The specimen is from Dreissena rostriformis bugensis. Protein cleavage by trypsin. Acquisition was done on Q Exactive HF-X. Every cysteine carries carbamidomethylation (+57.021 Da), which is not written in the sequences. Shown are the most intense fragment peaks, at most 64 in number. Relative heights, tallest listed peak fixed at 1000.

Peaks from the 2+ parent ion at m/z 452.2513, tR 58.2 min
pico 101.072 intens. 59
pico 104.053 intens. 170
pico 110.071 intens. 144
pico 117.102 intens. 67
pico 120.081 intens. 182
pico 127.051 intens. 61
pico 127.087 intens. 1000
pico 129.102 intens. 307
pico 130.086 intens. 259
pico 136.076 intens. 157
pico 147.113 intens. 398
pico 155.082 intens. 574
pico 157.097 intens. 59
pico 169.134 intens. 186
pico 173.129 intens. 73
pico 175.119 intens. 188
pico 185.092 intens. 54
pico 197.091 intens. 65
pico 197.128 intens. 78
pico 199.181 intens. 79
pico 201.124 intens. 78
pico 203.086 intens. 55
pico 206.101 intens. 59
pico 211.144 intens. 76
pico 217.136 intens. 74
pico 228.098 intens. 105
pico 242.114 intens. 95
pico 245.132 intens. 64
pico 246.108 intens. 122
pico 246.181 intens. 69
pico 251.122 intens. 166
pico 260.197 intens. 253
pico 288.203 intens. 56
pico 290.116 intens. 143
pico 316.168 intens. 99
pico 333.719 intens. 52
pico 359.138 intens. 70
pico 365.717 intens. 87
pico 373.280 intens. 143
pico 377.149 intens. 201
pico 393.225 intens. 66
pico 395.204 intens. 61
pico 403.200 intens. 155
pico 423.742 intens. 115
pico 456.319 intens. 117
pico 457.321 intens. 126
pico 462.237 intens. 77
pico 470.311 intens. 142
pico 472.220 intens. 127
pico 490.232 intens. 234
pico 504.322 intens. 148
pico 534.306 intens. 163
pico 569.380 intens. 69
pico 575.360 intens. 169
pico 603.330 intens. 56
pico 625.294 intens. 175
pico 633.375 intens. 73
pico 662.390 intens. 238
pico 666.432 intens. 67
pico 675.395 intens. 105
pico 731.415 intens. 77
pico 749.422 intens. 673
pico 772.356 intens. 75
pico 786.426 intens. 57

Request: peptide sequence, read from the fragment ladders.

The uncharged mass of the precursor at m/z 452.2513 (2+) is 902.488 Da.

y ladder from the C-terminus, baseline water + proton = 19.018:
y1 147.113: +128.095 = K
y2 260.197: +113.084 = L/I
y3 373.280: +113.083 = L/I
y4 504.322: +131.042 = M
y5 575.360: +71.038 = A
y6 662.390: +87.030 = S
y7 749.422: +87.032 = S
Delta (MH+ - last y): 154.07 = possibly G + P

Take a proton (1.007) as the start and read the b series from the N-terminus:
b2 155.082: +154.075 = possibly G + P
b3 242.114: +87.032 = S

That gives (154.075 Da)SSAMLLK; these steps do not settle the rest. Mass does not tell L from I, so L stands for either.

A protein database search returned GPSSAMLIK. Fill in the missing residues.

Gap 154.075 -> GP (154.074)
Whole peptide: calculated 902.490 Da, measured 902.488.

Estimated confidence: secure
Labelled peaks: imm. M (104.05), a2 (127.09), y1-18 (129.10), y1-17 (130.09), y1 (147.11), b2 (155.08), internal PS-28 (157.10), internal PS (185.09), internal AM (203.09), internal ML-28 (217.14), internal SSA-18 (228.10), b3 (242.11), internal ML (245.13), internal SSA (246.11), y2 (260.20), internal SAM (290.12), internal AML (316.17), y3 (373.28), internal SSAM (377.15), internal SAML (403.20), y8^2 (423.74), y4 (504.32), y5 (575.36), y6 (662.39), y7-18 (731.42), y7 (749.42)